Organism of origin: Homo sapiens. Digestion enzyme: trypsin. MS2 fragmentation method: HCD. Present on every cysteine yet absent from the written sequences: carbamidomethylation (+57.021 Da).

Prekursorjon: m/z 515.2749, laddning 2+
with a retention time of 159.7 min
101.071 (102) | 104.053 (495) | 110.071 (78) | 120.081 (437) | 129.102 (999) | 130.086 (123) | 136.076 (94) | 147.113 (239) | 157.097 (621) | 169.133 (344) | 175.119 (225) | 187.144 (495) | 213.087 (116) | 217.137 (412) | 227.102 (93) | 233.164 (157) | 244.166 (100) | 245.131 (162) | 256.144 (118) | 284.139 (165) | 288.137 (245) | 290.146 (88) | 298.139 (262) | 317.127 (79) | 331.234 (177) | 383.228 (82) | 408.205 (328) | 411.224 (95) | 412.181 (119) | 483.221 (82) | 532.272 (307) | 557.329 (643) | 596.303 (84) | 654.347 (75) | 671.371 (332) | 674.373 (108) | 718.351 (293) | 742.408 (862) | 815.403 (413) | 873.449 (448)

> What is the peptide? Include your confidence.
{"[Carbamyl]-LMANPEALK": "secure, 99%"}

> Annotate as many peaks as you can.
104.053 imm(M); 129.102 a1; 130.086 y1-NH3; 147.113 y1; 157.097 b1; 227.102 int PE; 288.137 b2; 298.139 int PEA; 317.127 int MAN; 331.234 y3; 411.224 int PEAL; 412.181 int ANPE; 557.329 y5; 654.347 y6-NH3; 671.371 y6; 742.408 y7; 873.449 y8

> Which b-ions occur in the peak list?
b1 and b2.